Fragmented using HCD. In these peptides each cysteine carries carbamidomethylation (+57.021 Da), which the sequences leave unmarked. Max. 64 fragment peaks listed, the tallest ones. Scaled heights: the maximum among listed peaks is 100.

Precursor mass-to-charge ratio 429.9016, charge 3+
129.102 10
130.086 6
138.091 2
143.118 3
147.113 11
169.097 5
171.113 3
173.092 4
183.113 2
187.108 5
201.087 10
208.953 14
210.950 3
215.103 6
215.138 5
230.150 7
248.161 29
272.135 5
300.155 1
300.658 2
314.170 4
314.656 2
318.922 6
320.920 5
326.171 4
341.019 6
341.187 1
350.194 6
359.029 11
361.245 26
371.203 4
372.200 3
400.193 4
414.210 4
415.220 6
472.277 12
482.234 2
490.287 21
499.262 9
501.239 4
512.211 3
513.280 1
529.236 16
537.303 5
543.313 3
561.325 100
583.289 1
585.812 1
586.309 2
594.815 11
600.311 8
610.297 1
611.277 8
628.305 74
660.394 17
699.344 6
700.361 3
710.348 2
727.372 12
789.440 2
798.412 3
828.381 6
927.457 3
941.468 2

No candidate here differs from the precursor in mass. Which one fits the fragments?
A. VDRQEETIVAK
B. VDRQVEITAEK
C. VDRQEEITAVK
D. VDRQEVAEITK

It is D, VDRQEVAEITK. Compare the matched b and y ions: 10 for A, 9 for B, 10 for C and 17 for D.

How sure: 99%
Assignments: {"129.102": "y1-H2O", "130.086": "y1-NH3", "143.118": "VA-CO internal", "147.113": "y1", "171.113": "VA internal", "173.092": "AE-CO internal", "187.108": "a2", "201.087": "AE internal", "215.103": "b2", "215.138": "IT internal", "230.150": "y2-H2O", "248.161": "y2", "272.135": "DR internal", "300.155": "EVA internal", "314.170": "AEI internal", "314.656": "b5++", "361.245": "y3", "371.203": "b3", "400.193": "DRQ internal", "414.210": "RQE internal", "415.220": "AEIT internal", "472.277": "y4-H2O", "482.234": "b4-NH3", "490.287": "y4", "499.262": "b4", "513.280": "RQEV internal", "529.236": "DRQE internal", "537.303": "y9++", "543.313": "y5-H2O", "561.325": "y5", "585.812": "y10-H2O++", "594.815": "y10++", "600.311": "a5", "610.297": "b5-H2O", "611.277": "b5-NH3", "628.305": "b5", "660.394": "y6", "710.348": "b6-NH3", "727.372": "b6", "789.440": "y7", "798.412": "b7", "927.457": "b8"}